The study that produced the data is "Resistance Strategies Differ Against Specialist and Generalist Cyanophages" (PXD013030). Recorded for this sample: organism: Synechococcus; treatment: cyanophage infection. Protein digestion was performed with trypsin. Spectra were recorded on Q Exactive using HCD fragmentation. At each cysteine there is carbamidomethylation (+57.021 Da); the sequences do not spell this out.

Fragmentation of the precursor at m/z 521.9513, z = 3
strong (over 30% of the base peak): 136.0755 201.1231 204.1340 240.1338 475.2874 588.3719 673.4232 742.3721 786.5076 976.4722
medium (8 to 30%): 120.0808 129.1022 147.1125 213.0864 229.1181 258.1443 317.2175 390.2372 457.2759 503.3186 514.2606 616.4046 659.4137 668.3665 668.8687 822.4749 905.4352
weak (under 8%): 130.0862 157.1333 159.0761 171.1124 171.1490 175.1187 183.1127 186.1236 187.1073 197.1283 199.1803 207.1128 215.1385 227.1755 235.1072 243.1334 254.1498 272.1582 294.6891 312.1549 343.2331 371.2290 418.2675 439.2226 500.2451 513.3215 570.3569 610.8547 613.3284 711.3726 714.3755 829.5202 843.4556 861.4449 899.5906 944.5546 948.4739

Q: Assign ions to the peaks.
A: y1-H2O 129.1022 | y1-NH3 130.0862 | imm. Y 136.0755 | y1 147.1125 | internal-GT 159.0761 | internal-LG 171.1124 | y2-H2O 186.1236 | y2-NH3 187.1073 | internal-TI-H2O 197.1283 | a2 201.1231 | y2 204.1340 | internal-YA-CO 207.1128 | internal-TI 215.1385 | b2 229.1181 | internal-YA 235.1072 | internal-IE 243.1334 | internal-LGT-H2O 254.1498 | internal-LGT 272.1582 | y6²⁺ 294.6891 | y3 317.2175 | y4 418.2675 | y5-H2O 457.2759 | y5 475.2874 | b4 500.2451 | internal-DRIE 514.2606 | y6-H2O 570.3569 | y6 588.3719 | y11²⁺ 610.8547 | b5 613.3284 | y7 659.4137 | y12²⁺ 668.3665 | y12²⁺ M+1 668.8687 | a6 714.3755 | b6 742.3721 | y8 822.4749 | b7 905.4352 | a8 948.4739 | b8 976.4722

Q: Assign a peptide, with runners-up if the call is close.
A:
1. DLDRIEYALGTIGK (prob. 0.99)
Further peaks fit a co-eluting peptide: GSLLGIIGSVK/2 at m/z 522.33, with b3 258.1443 | b4 371.2290 | y4 390.2372 | y5 503.3186 | y6 616.4046 | y7 673.4232 | y8 786.5076 | y9 899.5906